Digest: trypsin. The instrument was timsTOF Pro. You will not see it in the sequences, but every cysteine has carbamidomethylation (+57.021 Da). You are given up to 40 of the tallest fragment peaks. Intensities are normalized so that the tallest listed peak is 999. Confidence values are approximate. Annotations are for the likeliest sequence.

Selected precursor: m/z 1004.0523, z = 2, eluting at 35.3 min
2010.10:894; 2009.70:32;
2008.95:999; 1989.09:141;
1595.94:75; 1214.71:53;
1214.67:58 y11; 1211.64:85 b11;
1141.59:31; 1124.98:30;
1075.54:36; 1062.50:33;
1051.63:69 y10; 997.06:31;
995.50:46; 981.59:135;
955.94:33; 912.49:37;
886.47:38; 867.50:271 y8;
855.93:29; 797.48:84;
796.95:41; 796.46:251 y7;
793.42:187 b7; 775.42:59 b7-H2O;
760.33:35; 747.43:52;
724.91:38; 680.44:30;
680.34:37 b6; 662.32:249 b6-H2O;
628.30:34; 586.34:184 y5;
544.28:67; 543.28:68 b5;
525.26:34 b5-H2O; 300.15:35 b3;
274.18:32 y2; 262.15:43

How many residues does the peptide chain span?
Residues: 18.

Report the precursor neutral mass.
The value is 2006.090 Da, the product of (m/z − 1.00728) and 2.

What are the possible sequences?
1. IADDKHLYALAPIPSQVR - 0.99

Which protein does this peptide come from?
Polyphosphate kinase (ppk1, A0A0H3C7E3), residues 191 to 208.

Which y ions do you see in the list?
y2, y5, y7, y8, y10 and y11.